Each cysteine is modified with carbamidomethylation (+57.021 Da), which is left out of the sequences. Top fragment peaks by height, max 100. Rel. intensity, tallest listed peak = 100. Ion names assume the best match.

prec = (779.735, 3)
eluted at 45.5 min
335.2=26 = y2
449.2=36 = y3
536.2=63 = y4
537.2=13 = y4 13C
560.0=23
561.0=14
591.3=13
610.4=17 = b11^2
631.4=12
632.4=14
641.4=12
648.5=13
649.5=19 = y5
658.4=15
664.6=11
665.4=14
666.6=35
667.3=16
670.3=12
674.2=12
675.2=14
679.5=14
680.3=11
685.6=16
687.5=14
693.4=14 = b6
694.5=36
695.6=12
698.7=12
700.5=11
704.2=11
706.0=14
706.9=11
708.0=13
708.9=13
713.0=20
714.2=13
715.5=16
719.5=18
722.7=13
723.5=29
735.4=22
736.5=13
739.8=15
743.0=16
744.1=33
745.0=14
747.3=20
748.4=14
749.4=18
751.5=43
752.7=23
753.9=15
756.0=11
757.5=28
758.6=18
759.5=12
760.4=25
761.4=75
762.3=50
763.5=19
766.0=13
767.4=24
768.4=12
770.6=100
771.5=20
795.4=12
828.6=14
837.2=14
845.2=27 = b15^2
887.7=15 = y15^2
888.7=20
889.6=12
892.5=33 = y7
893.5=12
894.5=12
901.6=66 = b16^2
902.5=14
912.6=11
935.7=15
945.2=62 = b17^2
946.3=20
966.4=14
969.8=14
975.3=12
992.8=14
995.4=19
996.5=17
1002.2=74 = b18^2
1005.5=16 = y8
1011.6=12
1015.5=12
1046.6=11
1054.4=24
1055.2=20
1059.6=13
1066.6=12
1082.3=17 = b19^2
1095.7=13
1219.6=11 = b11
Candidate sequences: {"AIHELEAENLVLIDQLSNCR": "99%"}
Share of listed intensity explained: 25%; Cleavages seen: 10 of 19; Observed mass: 2336.183 Da; Termini: one end was not made by the enzyme; Order not shown by the fragments: A1-L5, A7-V11, D14-Q15

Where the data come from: Experimental condition: run type: standard; material: synthetic tryptic peptide pool. Instrument and fragmentation method: Orbitrap Fusion ETD, CID. Low-resolution MS/MS; allow 0.5 m/z on fragment masses. No biological sample was used; the peptides were synthesised.